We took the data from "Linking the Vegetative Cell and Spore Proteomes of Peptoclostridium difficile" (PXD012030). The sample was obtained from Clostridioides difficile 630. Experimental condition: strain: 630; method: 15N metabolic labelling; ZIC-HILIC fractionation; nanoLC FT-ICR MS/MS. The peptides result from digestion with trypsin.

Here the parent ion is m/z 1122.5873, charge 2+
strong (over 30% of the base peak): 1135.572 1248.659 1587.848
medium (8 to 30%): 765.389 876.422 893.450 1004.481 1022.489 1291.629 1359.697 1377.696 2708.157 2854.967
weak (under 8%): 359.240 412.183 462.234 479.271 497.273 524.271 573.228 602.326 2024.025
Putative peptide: SLGNGIDPLEIIEQYGADALR (probable, 90%)
PTMs: none; Formula: C98H158N26O34; Mass error: +7.4 ppm; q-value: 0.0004; Source protein: Valine--tRNA ligase (valS, Q180A1); Protein's organism: Clostridioides difficile; Residues the ladder does not order: S1-D7, P8-L9, G16-D18, A19-R21
Assigned peaks:
y3: 359.240
y6: 602.326
y7: 765.389
y8: 893.450
y9: 1022.489
y10: 1135.572
y11: 1248.659
y12: 1377.696
y14: 1587.848
y8-NH3: 876.422
y9-H2O: 1004.481
y12-H2O: 1359.697
b5-NH3: 412.183